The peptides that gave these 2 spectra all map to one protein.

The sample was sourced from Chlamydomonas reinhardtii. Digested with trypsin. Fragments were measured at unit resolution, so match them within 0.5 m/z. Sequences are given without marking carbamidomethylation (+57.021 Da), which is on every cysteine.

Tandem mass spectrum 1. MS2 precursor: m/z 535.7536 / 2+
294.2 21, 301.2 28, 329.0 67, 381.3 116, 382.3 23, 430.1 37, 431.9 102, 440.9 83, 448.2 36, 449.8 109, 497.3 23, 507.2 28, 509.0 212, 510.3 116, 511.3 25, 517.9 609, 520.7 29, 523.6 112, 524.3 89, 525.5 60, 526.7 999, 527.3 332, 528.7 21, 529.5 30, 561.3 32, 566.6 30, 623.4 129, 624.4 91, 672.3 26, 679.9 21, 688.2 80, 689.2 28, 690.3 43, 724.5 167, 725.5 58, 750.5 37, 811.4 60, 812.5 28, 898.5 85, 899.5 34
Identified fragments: y_2 +FK (294.2); y_3 +S (381.3); y_4 +E (510.3); y_5 +L (623.4); y_6 +T (724.5); y_7 +S (811.4); y_8 +S (898.5); y_8^2+ (449.8); b_5 (448.2); b_6 +L (561.3); b_7 +E (690.3); y_8-18^2+ (440.9); b_5-18 (430.1); b_7-18 (672.3); p-18^2+ (526.7); y_3 13C (382.3); y_4 13C (511.3); y_6 13C (725.5); y_7 13C (812.5); y_8 13C (899.5)
Peptide candidates:
- GDSSTLESFK (99%)

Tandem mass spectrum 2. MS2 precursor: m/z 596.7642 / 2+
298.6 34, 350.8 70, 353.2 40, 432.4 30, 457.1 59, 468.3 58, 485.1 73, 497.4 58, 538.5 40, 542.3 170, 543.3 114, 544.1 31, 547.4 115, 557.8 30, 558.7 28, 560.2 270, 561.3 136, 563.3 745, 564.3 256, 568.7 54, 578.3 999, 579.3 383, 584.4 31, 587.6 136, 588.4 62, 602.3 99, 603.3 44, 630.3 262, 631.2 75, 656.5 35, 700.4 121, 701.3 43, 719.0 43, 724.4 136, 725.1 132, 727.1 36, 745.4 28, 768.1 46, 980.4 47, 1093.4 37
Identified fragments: y_4 (563.3); y_5 +H (700.4); y_5^2+ (350.8); y_6^2+ +Y (432.4); b_5 (630.3); b_6 +P (727.1); a_5 (602.3); p-18^2+ (587.6); y_4 13C (564.3); b_5 13C (631.2); y_5 13C (701.3)
Peptide candidates:
- [Gln->pyro-Glu]-QSMYHPQYR (99%)

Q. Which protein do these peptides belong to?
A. Uncharacterized protein (CHLRE_06g251400v5, A8HYN3).

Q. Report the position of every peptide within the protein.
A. GDSSTLESFK (403-412), QSMYHPQYR (606-614).

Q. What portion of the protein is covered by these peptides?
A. That is 19 of 617 residues, so 3%.